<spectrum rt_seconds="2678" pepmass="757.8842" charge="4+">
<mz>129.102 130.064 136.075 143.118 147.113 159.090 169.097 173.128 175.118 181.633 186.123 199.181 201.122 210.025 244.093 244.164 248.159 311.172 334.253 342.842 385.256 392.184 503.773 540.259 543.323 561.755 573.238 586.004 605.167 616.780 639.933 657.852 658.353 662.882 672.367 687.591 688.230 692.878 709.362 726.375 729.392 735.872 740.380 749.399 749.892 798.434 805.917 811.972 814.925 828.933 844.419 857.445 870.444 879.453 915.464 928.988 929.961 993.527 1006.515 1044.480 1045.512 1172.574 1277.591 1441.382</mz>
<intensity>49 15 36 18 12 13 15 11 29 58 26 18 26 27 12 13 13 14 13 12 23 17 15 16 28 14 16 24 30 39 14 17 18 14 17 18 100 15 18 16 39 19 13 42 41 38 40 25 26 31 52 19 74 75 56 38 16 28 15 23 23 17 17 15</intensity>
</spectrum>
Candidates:
* KPGGVTADTRPFGVSWTVQEAN[+0.9840]GEGTPLR [90%]
Modified residues: deamidation on N22
Formula: C132H206N38O44
Monoisotopic mass: 3027.5050 Da
Precursor mass error: +0.9 ppm
Cleavages seen: 12 of 28
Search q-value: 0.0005
From protein: MICAL-like protein 2 (Micall2, Q3TN34)
Fragment ions: 175.118 (y1), 385.256 (y3), 543.323 (y5), 672.367 (y6), 729.392 (y7), 844.419 (y8), 915.464 (y9), 1044.480 (y10), 1172.574 (y11), 726.375 (b8), 828.933 (b16++), 879.453 (b17++), 928.988 (b18++), 709.362 (b8-NH3), 870.444 (b17-H2O++), 244.093 (internal-AN[+0.9840]G), 311.172 (internal-PGGV), 159.090 (immonium W)

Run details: Origin (species): Mus musculus. Experimental condition: material: keratinocytes; genotype: Cre-inducible TurboID-MAP3K1 transgenic. The proteins underwent trypsin digestion. The instrument was Orbitrap Eclipse, and the fragmentation method was HCD.